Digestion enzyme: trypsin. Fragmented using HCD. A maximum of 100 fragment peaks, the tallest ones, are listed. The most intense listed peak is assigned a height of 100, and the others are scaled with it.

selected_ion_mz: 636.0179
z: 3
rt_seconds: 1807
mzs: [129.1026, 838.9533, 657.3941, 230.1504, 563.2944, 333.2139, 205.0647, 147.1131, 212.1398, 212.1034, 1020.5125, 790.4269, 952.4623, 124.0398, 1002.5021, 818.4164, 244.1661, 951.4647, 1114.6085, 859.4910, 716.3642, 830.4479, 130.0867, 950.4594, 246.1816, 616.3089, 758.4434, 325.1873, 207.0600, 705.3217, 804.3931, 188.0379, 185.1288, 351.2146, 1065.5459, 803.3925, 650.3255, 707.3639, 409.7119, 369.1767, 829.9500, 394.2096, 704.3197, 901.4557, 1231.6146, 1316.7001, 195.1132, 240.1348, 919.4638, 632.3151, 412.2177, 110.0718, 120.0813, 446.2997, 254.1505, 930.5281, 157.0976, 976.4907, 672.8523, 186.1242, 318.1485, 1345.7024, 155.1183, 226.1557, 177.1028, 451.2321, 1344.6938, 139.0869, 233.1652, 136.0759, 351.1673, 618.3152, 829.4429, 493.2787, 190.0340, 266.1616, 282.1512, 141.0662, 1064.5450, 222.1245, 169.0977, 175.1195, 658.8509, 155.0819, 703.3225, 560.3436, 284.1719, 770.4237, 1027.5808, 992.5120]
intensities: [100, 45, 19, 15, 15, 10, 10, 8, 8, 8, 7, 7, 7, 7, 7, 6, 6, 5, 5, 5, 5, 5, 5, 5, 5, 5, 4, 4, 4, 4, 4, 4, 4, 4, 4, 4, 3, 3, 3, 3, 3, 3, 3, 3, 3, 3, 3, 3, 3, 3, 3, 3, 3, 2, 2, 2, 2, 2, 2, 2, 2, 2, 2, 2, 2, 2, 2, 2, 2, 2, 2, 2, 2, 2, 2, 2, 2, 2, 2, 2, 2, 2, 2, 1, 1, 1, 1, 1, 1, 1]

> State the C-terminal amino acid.
That is lysine (K).

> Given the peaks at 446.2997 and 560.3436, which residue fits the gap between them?
With a residue mass of 114.0429, asparagine (N) matches the gap of 114.0439.

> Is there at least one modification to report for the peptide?
Nope.

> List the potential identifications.
TKPPRPDSPATTPNISVK, probability 99%

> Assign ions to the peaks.
147.1131 y1, 246.1816 y2, 333.2139 y3, 446.2997 y4, 560.3436 y5, 657.3941 y6, 758.4434 y7, 859.4910 y8, 930.5281 y9, 1027.5808 y10, 1114.6085 y11, 790.4269 y15(2+), 838.9533 y16(2+), 230.1504 b2, 129.1026 y1-H2O, 130.0867 y1-NH3, 829.9500 y16-H2O(2+), 830.4479 y16-NH3(2+), 212.1398 b2-H2O, 325.1873 internal-PNI, 351.2146 internal-PPR, 412.2177 internal-PNIS, 563.2944 internal-PPRPD, 650.3255 internal-PPRPDS

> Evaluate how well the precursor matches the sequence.
Theoretical m/z = 636.0179, thus error = -0.1 ppm.

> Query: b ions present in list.
b2.

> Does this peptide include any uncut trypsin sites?
There are none.